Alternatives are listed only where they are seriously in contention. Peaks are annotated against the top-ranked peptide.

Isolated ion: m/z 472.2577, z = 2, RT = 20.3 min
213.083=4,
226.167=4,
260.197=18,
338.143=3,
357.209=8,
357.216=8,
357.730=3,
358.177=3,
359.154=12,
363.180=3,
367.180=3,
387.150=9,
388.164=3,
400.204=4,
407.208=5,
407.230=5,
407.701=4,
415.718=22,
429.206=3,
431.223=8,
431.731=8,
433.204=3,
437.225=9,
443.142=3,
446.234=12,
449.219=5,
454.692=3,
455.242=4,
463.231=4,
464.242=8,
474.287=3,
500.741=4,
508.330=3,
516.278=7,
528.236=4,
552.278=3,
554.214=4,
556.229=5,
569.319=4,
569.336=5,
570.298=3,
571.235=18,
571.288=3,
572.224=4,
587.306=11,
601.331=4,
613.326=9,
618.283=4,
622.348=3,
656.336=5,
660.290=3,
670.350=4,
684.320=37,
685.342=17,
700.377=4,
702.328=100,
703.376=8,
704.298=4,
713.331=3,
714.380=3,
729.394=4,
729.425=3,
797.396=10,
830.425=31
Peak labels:
mz,ion
260.197,y2
357.216,b3
359.154,int(KDD)
407.208,y7-NH3^2+
415.718,y7^2+
443.142,int(DDPD)
455.242,y4-NH3
587.306,y5
684.320,b6
702.328,y6
797.396,b7
830.425,y7
Assignment: LKDDPDLK
P(correct): 99%
Modifications: none
Precursor mass error: -1.4 ppm
Backbone bonds with an ion: 5 of 7
Order not fixed by the main ion series: D4-D6

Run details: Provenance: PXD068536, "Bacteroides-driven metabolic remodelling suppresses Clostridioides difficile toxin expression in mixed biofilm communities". Species sampled: Phocaeicola dorei CL02T00C15. Conditions of this sample: strain: CL02T00C15; medium: SAB+ broth. Protease: trypsin. Acquired on timsTOF Pro.